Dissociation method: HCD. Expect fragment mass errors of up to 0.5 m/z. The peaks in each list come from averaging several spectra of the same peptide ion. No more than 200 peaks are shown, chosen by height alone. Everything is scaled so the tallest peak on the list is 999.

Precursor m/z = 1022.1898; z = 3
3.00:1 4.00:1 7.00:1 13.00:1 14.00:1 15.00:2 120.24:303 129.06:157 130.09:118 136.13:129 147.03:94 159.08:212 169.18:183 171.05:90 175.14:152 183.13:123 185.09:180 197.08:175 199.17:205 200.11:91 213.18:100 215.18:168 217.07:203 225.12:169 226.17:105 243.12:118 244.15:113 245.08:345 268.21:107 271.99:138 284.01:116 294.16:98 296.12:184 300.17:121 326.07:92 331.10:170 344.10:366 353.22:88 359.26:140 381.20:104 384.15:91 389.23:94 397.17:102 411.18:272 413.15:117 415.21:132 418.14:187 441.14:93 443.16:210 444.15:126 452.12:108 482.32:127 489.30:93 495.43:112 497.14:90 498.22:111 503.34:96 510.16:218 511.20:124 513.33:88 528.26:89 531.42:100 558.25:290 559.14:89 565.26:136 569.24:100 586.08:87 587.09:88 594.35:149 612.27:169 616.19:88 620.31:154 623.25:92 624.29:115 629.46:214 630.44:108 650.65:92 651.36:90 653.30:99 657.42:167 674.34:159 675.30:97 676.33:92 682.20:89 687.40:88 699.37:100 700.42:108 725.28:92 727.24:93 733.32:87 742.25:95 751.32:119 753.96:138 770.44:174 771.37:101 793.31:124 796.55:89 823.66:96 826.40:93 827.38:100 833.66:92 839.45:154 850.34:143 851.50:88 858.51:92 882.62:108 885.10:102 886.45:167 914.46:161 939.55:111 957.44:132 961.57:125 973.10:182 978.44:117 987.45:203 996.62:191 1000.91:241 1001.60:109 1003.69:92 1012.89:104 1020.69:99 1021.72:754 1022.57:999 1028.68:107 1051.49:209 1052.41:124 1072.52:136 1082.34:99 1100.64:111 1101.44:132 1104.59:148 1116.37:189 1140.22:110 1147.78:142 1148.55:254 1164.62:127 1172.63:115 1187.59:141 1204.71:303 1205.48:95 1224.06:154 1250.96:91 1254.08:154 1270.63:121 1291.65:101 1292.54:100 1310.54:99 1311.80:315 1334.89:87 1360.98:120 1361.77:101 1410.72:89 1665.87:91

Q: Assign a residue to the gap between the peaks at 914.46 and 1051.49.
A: The step is 137.03; histidine (H) has residue mass 137.06 and matches it.

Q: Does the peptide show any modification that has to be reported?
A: Yes, as follows: oxidation on M27.

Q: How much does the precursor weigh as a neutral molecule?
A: The neutral mass is 3063.548 Da, from (m/z − 1.00728) × 3.

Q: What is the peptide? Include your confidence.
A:
- FPVVDVLSSQDIVTETAVLHSFDLASM[Oxidation]K (high)

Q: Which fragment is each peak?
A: 129.06 y1-H2O, 147.03 y1, 217.07 a2, 245.08 b2, 294.16 y2, 326.07 b3-H2O, 344.10 b3, 381.20 y3, 443.16 b4, 452.12 y4, 558.25 b5, 559.14 b5 iso1, 565.26 y5, 657.42 b6, 751.32 b14^2+, 770.44 b7, 771.37 b7 iso1, 827.38 y7, 833.66 y15^2+, 839.45 b8-H2O, 914.46 y8, 939.55 y17^2+, 1051.49 y9, 1052.41 y9 iso1, 1072.52 b10, 1104.59 y20^2+, 1148.55 y21^2+, 1164.62 y10, 1187.59 b11, 1204.71 y22^2+, 1250.96 b23^2+, 1254.08 y23^2+, 1311.80 y24^2+, 1410.72 y26^2+, 1665.87 y15

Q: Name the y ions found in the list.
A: y1, y2, y3, y4, y5, y7, y8, y9, y10, y15, y17, y20, y21, y22, y23, y24 and y26.